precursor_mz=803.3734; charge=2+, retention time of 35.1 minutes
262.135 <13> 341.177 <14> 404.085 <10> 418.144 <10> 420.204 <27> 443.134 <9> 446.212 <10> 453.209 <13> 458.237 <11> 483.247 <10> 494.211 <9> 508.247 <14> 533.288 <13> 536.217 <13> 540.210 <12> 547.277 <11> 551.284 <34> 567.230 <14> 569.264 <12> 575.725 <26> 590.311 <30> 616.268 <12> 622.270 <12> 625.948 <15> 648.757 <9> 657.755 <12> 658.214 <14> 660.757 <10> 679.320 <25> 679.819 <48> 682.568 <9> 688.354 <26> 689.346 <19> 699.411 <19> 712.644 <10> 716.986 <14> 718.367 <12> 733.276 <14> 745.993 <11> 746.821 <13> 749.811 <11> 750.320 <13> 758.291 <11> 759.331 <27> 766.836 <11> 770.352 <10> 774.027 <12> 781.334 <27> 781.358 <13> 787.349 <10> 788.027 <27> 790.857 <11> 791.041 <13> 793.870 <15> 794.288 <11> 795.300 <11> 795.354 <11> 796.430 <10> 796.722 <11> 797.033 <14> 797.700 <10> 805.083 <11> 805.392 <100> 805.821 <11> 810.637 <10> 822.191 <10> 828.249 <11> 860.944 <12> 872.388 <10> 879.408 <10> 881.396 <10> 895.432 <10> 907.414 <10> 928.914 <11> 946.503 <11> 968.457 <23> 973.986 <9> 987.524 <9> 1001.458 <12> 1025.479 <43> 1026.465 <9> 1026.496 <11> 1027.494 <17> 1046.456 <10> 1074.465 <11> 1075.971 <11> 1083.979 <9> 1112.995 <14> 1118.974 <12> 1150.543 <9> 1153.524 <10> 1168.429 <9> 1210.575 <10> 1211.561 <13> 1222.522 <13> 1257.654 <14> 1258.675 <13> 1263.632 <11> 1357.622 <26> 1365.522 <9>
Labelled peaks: {"262.135": "y2", "420.204": "y4", "533.288": "y5", "590.311": "y6", "718.367": "y7", "805.392": "y8", "968.457": "y9", "1025.479": "y10", "1153.524": "y11", "1357.622": "y13", "679.320": "y13++", "453.209": "b4"}
Assignment: TFFGQGYSQGLGTDK
Chance of being right: 99%
Modified residues: none | Precursor mass error: -9.2 ppm | Explained intensity: 23% | Backbone bonds with an ion: 10 of 14 | Neutral mass: 1604.732 Da | Termini: one end was not made by the enzyme

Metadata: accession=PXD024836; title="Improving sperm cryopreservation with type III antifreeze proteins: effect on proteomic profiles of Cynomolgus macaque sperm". Sample details: organism: Macaca fascicularis; material: sperm. Proteins were digested with trypsin. Data acquired on timsTOF Pro.